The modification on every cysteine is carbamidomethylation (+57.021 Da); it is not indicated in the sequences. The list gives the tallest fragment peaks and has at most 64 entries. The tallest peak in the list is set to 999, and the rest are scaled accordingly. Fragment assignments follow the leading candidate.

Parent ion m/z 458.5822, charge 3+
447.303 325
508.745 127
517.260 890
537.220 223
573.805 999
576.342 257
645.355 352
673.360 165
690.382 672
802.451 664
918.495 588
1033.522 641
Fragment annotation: 573.805 is y10 2+, 517.260 is y9 2+, 690.382 is y6, 1033.522 is y9, 918.495 is y8, 576.342 is y5, 673.360 is y6-NH3, 508.745 is y9-NH3 2+
Putative peptide: NILDDLNEATKK
Reliability: good, 90%
Modifications: none
Chemical formula: C58H100N16O22
Calculated mass: 1372.7198 Da
Precursor error: +3.6 ppm
Neutral mass: 1372.725 Da
Order not fixed by the main ion series: N1-I2, D5-L6, E8-K12

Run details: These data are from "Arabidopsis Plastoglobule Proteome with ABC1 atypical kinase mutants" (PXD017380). This sample is of Arabidopsis thaliana origin. Recorded for this sample: strain: Col-0; time: 2.5 weeks growth; medium: soil, 16 hour photoperiod. The enzyme used for digestion was trypsin. The measurements were made on Q Exactive.